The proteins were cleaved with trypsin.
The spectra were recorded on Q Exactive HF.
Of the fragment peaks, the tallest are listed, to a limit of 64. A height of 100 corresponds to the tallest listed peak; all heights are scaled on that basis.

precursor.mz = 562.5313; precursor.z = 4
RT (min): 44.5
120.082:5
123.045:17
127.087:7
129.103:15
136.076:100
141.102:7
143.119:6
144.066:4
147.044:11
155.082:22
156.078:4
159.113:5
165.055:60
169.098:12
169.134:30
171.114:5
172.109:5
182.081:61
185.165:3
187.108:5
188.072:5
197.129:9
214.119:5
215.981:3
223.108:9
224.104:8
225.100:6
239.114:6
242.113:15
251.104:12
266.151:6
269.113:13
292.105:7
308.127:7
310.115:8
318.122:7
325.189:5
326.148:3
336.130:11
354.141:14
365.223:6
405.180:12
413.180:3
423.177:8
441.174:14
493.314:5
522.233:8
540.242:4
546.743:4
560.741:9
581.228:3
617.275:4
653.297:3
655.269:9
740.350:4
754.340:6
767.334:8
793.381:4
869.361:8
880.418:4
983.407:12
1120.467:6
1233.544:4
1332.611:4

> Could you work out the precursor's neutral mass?
Multiplying (m/z − 1.00728) by 4 gives a neutral mass of 2246.096 Da.

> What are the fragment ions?
* 182.081 = y_1 +Y
* 269.113 = y_2 +S
* 354.141 = b_3 +DTH
* 441.174 = b_4 +S
* 540.242 = b_5 +V
* 655.269 = b_6 +D
* 754.340 = b_7 +V
* 869.361 = b_8 +D
* 983.407 = b_9 +N
* 1120.467 = b_10 +H
* 560.741 = b_10++
* 1233.544 = b_11 +I
* 617.275 = b_11++
* 1332.611 = b_12 +V
* 251.104 = y_2-H2O
* 308.127 = y_3-H2O
* 405.180 = y_4-H2O
* 336.130 = b_3-H2O
* 522.233 = b_5-H2O
* 326.148 = a_3
* 413.180 = a_4
* 127.087 = internal-PG-CO
* 141.102 = internal-PA-CO
* 155.082 = internal-PG
* 159.113 = internal-SV-CO
* 169.098 = internal-PA
* 169.134 = internal-PV-CO
* 187.108 = internal-SV
* 197.129 = internal-PV
* 224.104 = internal-PGS-H2O
* 225.100 = internal-HS
* 239.114 = internal-TH
* 242.113 = internal-PGS
* 266.151 = internal-PAP
* 136.076 = imm Y

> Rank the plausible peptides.
DTHSVDVDNHIVKPAPVPGSY
Chance of being right: 99%

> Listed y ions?
y1 and y2.

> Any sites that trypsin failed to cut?
No, none.